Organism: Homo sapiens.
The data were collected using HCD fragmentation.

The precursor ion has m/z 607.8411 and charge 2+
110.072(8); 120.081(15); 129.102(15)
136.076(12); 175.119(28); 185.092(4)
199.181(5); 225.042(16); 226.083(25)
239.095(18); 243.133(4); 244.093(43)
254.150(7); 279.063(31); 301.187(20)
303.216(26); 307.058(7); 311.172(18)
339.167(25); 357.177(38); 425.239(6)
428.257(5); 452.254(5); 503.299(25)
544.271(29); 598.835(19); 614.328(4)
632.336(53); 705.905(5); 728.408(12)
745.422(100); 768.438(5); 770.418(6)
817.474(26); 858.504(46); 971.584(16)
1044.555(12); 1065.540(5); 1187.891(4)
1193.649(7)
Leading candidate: ENLLLEAEKR - 0.99
PTMs: none
Formula: C52H91N15O18
Calculated mass: 1213.6667 Da
Protein: Rho-associated protein kinase 2 (ROCK2, O75116)
Location: 751-760
Interpreted peaks: y(6) 745.422 | y(5) 632.336 | y(7) 858.504 | b(2) 244.093 | b(3) 357.177 | y(1) 175.119 | y(2) 303.216 | y(4) 503.299 | b(2)-H2O 226.083 | b(3)-H2O 339.167 | precursor-H2O^2+ 598.835 | y(8) 971.584 | b(4)-H2O 452.254 | internal LE 243.133 | y(5)-H2O 614.328